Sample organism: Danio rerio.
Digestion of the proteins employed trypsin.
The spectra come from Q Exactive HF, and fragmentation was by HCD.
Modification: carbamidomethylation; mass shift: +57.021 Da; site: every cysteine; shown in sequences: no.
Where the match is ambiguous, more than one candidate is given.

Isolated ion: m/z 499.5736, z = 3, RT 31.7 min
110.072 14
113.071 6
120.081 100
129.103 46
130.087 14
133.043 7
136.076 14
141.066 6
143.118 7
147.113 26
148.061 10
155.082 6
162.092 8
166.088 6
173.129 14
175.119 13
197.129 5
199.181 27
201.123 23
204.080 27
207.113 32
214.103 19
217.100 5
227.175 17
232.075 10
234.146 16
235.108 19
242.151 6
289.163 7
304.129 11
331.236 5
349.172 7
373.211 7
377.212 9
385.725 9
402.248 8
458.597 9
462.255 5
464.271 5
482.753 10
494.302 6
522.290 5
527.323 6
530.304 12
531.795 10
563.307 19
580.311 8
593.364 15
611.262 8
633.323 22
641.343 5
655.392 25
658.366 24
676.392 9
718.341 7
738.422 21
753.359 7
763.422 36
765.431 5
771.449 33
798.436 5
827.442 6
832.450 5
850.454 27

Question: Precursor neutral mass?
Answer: A neutral mass of 1495.699 Da follows from (m/z − 1.00728) × 3.

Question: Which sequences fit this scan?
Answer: CAPGFHGDPGVLGGR
Confidence: firm

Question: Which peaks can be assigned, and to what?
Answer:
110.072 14 immonium H
113.071 6 unknown
120.081 100 immonium F
129.103 46 unknown
130.087 14 unknown
133.043 7 a1
136.076 14 unknown
141.066 6 unknown
143.118 7 unknown
147.113 26 unknown
148.061 10 unknown
155.082 6 unknown
162.092 8 unknown
166.088 6 unknown
173.129 14 unknown
175.119 13 y1
197.129 5 unknown
199.181 27 unknown
201.123 23 unknown
204.080 27 a2
207.113 32 unknown
214.103 19 unknown
217.100 5 unknown
227.175 17 unknown
232.075 10 b2
234.146 16 unknown
235.108 19 unknown
242.151 6 unknown
289.163 7 y3
304.129 11 unknown
331.236 5 unknown
349.172 7 unknown
373.211 7 unknown
377.212 9 unknown
385.725 9 unknown
402.248 8 y4
458.597 9 unknown
462.255 5 unknown
464.271 5 unknown
482.753 10 y10++
494.302 6 unknown
522.290 5 unknown
527.323 6 unknown
530.304 12 unknown
531.795 10 unknown
563.307 19 unknown
580.311 8 unknown
593.364 15 unknown
611.262 8 int(PGFHGD)
633.323 22 y13++
641.343 5 unknown
655.392 25 y7
658.366 24 unknown
676.392 9 unknown
718.341 7 unknown
738.422 21 unknown
753.359 7 unknown
763.422 36 unknown
765.431 5 unknown
771.449 33 unknown
798.436 5 unknown
827.442 6 y9
832.450 5 unknown
850.454 27 unknown
Apparently also in the isolation window: FSSLTLDSK/2 at m/z 499.26, with y1 147.11, y2 234.15, b2 235.11, y3 349.17, y4 462.26, y5 563.31, y6 676.39, y7 763.42, y8 850.45